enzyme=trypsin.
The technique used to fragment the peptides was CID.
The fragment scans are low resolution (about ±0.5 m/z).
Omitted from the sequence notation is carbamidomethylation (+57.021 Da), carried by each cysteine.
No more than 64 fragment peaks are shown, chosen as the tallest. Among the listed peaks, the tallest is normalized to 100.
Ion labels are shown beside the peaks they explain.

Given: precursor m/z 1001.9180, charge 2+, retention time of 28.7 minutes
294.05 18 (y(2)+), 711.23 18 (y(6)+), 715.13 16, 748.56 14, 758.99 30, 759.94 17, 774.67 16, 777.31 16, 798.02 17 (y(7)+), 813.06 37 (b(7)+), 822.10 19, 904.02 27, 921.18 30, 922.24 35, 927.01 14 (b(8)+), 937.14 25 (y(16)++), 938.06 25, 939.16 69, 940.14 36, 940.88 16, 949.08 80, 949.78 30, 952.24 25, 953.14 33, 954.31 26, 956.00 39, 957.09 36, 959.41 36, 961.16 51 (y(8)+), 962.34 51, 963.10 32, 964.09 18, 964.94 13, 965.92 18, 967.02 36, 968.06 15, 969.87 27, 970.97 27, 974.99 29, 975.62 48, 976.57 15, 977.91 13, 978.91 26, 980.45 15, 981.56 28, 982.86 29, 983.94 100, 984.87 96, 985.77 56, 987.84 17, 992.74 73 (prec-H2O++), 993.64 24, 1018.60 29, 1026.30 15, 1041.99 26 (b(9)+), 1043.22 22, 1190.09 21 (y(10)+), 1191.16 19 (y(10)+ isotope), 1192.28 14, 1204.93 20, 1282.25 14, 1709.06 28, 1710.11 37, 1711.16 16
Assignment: ERGPEEDNDYSSTNDFK - probable
Modifications: none
Error: +1.3 ppm
Bonds covered: 7 of 16
Measured neutral mass: 2001.821 Da